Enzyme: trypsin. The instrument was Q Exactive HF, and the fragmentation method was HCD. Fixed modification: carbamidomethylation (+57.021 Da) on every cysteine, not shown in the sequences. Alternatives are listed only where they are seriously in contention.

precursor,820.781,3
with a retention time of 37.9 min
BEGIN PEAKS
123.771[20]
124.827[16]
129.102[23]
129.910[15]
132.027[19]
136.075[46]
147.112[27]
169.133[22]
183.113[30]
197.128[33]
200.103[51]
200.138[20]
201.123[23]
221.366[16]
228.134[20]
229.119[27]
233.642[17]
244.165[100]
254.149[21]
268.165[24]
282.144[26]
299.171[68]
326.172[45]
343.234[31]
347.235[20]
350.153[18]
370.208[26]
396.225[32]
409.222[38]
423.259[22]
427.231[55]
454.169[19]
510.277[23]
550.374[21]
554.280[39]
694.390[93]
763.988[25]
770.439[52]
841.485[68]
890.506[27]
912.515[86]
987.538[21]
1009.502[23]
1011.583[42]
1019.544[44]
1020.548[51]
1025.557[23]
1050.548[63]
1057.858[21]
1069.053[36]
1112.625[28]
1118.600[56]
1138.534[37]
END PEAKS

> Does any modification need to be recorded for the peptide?
No, none to report.

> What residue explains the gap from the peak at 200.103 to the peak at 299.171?
For a gap of 99.068, the match is valine (V), with residue mass 99.068.

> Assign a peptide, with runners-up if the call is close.
QAVQPVAPVEVETTVAAAQVEVPK (0.99)

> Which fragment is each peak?
244.165 y2, 694.390 b7, 912.515 y9, 299.171 b3, 841.485 y8, 427.231 b4, 770.439 y7, 200.103 b2, 1020.548 b10 isotope, 326.172 internal PVE, 1019.544 b10, 1011.583 y10, 554.280 internal PVEVE, 409.222 b4-H2O, 197.128 internal PV, 396.225 internal AVQP, 343.234 y3, 183.113 internal TV-H2O, 1112.625 y11, 147.112 y1, 229.119 internal VE, 890.506 b9, 370.208 internal AAQV, 282.144 b3-NH3, 268.165 internal PVA, 201.123 internal TV, 129.102 y1-H2O, 169.133 internal PV-CO, 228.134 internal VQ, 200.138 internal VQ-CO

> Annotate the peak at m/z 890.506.
Peak at m/z 890.506, assigned b9: the first 9 residues (QAVQPVAPV), charge 1+.

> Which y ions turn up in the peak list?
y1, y2, y3, y7, y8, y9, y10 and y11.

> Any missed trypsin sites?
Zero.